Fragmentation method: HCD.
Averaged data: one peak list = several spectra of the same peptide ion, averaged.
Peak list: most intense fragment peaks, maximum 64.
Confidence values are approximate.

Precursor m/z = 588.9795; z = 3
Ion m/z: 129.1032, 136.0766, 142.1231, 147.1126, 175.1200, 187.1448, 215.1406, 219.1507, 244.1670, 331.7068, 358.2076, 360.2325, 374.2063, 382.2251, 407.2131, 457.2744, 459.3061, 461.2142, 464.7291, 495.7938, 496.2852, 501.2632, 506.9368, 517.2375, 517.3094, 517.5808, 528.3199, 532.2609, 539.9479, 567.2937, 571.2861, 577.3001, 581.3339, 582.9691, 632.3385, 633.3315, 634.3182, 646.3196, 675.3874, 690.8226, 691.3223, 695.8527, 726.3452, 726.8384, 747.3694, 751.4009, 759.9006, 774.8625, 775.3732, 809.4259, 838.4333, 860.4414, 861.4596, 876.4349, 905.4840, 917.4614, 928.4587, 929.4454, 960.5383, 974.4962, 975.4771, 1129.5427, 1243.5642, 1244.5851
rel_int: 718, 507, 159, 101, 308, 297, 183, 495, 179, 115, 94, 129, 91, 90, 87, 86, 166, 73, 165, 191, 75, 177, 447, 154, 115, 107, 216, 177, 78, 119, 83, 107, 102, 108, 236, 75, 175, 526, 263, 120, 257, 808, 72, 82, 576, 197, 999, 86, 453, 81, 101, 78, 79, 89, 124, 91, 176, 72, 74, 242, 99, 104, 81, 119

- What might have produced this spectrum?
  YRKEITGGLDDTQLR
Confidence in the match: confident

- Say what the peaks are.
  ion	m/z
y1	175.12
y4	517.31
y5	632.34
y6	747.37
y7	860.44
y8	917.46
y9	974.50
b4	577.30
b8	905.48
b10^2	567.29
b9-NH3^2	501.26
parent-H2O^3	582.97
Imm-Y	136.08
y5 isotope	633.33

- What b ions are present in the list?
  b4, b8 and b10.

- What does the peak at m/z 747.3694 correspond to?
  Ion y6 is the peak at m/z 747.3694: the last 6 residues (DDTQLR), charge 1+.

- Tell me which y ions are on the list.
  y1, y4, y5, y6, y7, y8 and y9.